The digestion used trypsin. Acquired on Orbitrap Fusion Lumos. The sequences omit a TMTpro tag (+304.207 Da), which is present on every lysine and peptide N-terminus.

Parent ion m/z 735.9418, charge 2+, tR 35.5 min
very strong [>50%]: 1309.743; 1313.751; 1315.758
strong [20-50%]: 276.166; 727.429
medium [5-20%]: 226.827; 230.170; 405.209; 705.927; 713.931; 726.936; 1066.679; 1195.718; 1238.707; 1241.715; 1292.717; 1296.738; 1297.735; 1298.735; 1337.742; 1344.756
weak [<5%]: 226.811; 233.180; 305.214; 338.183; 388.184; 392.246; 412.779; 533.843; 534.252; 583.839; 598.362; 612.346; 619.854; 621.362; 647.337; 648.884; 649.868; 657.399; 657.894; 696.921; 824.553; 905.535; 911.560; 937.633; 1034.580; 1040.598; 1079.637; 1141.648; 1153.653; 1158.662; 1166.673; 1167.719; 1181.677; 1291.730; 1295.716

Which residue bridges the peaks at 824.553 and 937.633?
Gap of 113.080 observed, consistent with residue mass 113.084 for leucine or isoleucine (L/I).

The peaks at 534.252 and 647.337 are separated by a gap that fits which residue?
Between the peaks lies a gap of 113.085, matching leucine or isoleucine (L/I), for which the residue mass is 113.084.

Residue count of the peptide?
It contains 7 residues.

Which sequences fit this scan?
SKIEETR
Estimated confidence: 0.99

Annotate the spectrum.
precursor-NH3²⁺ (727.429), y2 (276.166), b5 (1195.718), precursor-H2O²⁺ (726.936), y3 (405.209), b4 (1066.679), y4 (534.252), b5²⁺ (598.362), b3 (937.633), whole tag (305.214), b6²⁺ (648.884), y5 (647.337), a5 (1167.719), b2 (824.553), b1 (392.246), y6 (1079.637), b4²⁺ (533.843), y3-NH3 (388.184)

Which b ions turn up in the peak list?
b1, b2, b3, b4, b5 and b6.